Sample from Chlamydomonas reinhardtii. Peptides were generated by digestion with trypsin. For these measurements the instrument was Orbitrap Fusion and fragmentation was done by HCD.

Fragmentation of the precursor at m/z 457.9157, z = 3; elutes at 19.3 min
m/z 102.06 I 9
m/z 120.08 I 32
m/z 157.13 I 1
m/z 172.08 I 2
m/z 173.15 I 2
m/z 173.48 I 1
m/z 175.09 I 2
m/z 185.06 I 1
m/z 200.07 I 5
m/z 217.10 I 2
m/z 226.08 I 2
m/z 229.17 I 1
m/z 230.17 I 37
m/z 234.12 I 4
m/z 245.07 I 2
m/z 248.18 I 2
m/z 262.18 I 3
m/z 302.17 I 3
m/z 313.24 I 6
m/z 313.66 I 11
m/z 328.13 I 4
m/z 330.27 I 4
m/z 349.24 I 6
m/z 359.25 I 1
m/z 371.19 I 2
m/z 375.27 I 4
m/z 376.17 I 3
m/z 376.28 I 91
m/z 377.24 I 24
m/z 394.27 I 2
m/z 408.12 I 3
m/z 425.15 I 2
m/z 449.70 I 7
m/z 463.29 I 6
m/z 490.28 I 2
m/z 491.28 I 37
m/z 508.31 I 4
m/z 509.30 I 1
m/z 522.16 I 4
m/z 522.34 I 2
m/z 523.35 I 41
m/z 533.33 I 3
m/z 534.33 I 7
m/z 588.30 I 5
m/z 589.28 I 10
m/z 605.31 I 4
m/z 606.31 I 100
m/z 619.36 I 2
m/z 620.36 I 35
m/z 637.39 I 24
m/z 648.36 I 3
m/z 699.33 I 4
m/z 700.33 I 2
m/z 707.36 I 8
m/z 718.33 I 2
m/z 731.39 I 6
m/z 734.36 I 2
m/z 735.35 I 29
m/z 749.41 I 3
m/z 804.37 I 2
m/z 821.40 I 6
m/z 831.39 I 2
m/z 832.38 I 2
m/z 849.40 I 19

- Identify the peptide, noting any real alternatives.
  #1 (+229.16)-FNDENFK(+229.16), probability 99%

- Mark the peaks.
  immonium E = 102.06; immonium F = 120.08; tag ion = 230.17; y2++ = 262.18; a1 = 349.24; y1-NH3 = 359.25; y1 = 376.28; b1 = 377.24; a2 = 463.29; b2 = 491.28; y2 = 523.35; b3-H2O = 588.30; b3-NH3 = 589.28; b3 = 606.31; y3-NH3 = 620.36; y3 = 637.39; a4 = 707.36; b4-NH3 = 718.33; b4 = 735.35; y4-NH3 = 749.41; a5 = 821.40; b5-H2O = 831.39; b5 = 849.40